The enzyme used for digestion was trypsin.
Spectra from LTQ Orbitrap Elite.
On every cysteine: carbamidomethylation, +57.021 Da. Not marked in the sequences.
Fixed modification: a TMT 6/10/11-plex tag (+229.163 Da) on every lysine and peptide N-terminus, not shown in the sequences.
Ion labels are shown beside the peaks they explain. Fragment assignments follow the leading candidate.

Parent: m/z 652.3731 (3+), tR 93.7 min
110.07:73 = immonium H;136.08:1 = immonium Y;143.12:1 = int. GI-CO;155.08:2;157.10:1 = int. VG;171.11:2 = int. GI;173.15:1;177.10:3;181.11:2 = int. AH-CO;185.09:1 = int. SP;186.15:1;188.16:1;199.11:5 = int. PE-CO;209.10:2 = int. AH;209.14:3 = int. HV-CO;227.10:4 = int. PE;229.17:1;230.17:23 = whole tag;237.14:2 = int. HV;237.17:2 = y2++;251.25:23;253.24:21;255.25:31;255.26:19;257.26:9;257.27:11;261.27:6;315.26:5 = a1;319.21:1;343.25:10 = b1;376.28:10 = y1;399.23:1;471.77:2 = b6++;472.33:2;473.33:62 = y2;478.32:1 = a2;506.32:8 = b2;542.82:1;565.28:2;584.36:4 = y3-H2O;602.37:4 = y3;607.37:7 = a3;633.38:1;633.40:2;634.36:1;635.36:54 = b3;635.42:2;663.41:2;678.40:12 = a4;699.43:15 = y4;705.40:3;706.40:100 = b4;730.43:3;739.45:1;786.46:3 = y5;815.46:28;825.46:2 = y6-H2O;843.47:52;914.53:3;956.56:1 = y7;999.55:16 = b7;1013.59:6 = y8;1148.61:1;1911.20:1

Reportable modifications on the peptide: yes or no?
The answer is no.

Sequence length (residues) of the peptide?
It has 14 residues.

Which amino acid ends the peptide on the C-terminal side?
It is lysine (K).

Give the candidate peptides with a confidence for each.
IYEAHVGIGSPEPK (secure)

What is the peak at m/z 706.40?
The peak at m/z 706.40 belongs to b4, i.e. the first 4 residues (IYEA), charge 1+.